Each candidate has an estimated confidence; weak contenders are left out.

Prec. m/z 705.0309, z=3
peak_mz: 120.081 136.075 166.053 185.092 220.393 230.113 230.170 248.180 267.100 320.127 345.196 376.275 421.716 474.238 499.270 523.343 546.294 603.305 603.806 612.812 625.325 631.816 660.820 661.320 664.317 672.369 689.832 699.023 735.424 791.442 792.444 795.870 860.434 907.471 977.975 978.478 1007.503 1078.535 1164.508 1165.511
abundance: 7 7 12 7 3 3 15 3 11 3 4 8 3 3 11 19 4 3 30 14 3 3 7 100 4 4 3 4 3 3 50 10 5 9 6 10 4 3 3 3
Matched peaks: 376.275 y1+ +K[TMT6plex], 523.343 y2+ +F, 735.424 y4+ +PD, 792.444 y5+ +G, 907.471 y6+ +N[Deamidated], 345.196 b1+ +[TMT6plex]-D, 474.238 b2+ +E, 546.294 b5++ +MK[TMT6plex]E, 603.806 b6++ +D, 661.320 b7++ +N[Deamidated], 689.832 b8++ +G, 795.870 b10++ +PD, 699.023 precursor-H2O+++, 120.081 Imm-F, 230.170 whole tag
Matches:
1. [TMT6plex]-DEMK[TMT6plex]EDN[Deamidated]GPDFK[TMT6plex] (99%)
Mods: a TMT 6/10/11-plex tag on the N-terminus, a TMT 6/10/11-plex tag on K4, deamidation on N7 and a TMT 6/10/11-plex tag on K12
Molecular formula: C83[13C]12H148N17[15N]3O31S
Share of listed intensity explained: 66%
Species: Oceanidesulfovibrio marinus
Residues the ladder does not order: M3-E5, P9-D10

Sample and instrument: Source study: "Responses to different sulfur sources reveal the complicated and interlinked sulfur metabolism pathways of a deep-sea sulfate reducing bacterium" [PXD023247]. Sample from Oceanidesulfovibrio marinus. Recorded for this sample: run type: fraction series; strain: CS1; material: cells. Digested with trypsin. Which instrument and fragmentation? Q Exactive Plus and HCD.